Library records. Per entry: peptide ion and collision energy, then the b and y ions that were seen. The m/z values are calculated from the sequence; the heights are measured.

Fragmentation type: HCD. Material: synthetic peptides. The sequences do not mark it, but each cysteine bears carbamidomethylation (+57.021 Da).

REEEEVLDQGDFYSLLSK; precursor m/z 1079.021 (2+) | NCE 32
147.113 20 y1
234.145 85 y2
286.151 5 b2
347.229 49 y3
415.194 11 b3
460.313 22 y4
544.236 13 b4
547.345 28 y5
564.762 3 b9++
593.273 3 b10++
650.786 23 b11++
673.279 28 b5
710.408 10 y6
724.320 16 b12++
772.347 53 b6
805.852 4 b13++
849.368 14 b14++
857.477 23 y7
885.431 64 b7
972.504 2 y8
1000.458 100 b8
1029.525 9 y9
1128.517 28 b9
1157.584 17 y10
1185.538 10 b10
1272.611 6 y11
1300.565 81 b11
1385.695 6 y12
1447.634 32 b12
1610.697 12 b13
1697.729 14 b14
1810.813 14 b15
1923.897 10 b16

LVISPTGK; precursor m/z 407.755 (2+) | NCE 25
147.113 22 y1
204.134 2 y2
213.160 45 b2
402.235 22 y4
489.267 23 y5
602.351 100 y6
701.419 14 y7

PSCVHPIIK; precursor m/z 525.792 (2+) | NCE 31
147.113 83 y1
185.092 68 b2
260.197 67 y2
345.123 26 b3
396.197 63 b7++
433.749 20 y7++
444.191 20 b4
452.739 42 b8++
470.334 100 y4
477.266 47 y8++
581.250 75 b5
607.393 49 y5
706.461 30 y6
791.387 40 b7
866.492 71 y7
904.471 31 b8
953.524 86 y8

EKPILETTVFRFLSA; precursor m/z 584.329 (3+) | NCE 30
177.087 47 y2
258.145 5 b2
290.171 1 y3
355.198 1 b3
355.708 1 b6++
420.242 2 y7++
437.239 1 y4
468.282 5 b4
581.366 5 b5
593.341 14 y5
657.874 6 b11++
710.408 8 b6
731.409 8 b12++
740.409 100 y6
747.422 2 y13++
787.951 4 b13++
811.456 4 b7
811.469 4 y14++
831.467 2 b14++
839.477 42 y7
912.504 6 b8
940.525 21 y8
1011.572 1 b9
1041.573 10 y9
1170.615 2 y10
1283.699 1 y11
1461.810 1 b12

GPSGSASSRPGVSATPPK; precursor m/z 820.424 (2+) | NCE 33
147.113 3 y1
155.081 2 b2
242.114 2 b3
244.166 17 y2
341.218 100 y3
386.167 2 b5
442.266 4 y4
457.204 1 b6
564.276 1 b13++
599.794 1 b14++
600.335 2 y6
650.318 4 b15++
698.844 7 b16++
699.870 2 y15++
743.386 1 y16++
747.371 2 b17++
787.369 5 b9
791.913 2 y17++
853.478 4 y9
1040.512 3 b12
1096.611 2 y11
1127.544 2 b13
1183.643 4 y12
1198.581 4 b14
1254.680 2 y13
1299.629 54 b15
1485.766 2 y16

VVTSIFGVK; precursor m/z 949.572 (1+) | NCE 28
147.113 6 y1
199.144 9 b2
246.181 3 y2
300.192 9 b3
303.203 39 y3
387.224 21 b4
450.271 100 y4
500.308 20 b5
563.355 23 y5
647.376 8 b6
650.387 25 y6
704.398 28 b7
751.435 38 y7
803.466 13 b8
850.503 5 y8

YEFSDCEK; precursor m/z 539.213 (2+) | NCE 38
147.113 61 y1
276.155 18 y2
293.113 53 b2
436.186 61 y3
551.213 38 y4
638.245 70 y5
785.313 100 y6
914.356 27 y7

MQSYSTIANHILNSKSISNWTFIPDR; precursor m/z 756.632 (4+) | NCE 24
175.119 7 y1
260.106 55 b2
347.138 10 b3
387.199 22 y3
467.743 2 y7++
500.283 8 y4
567.256 2 b10++
630.324 2 b17+++
647.351 15 y5
680.340 3 b12++
732.386 6 y12++
737.361 4 b13++
738.387 21 y19+++
748.399 47 y6
809.764 4 y21+++
832.923 4 y14++
838.775 16 y22+++
889.465 22 y15++
893.129 17 y23+++
922.140 100 y24+++
934.478 7 y7
946.007 7 y16++
964.826 11 y25+++
988.499 8 b18++
1048.521 4 y8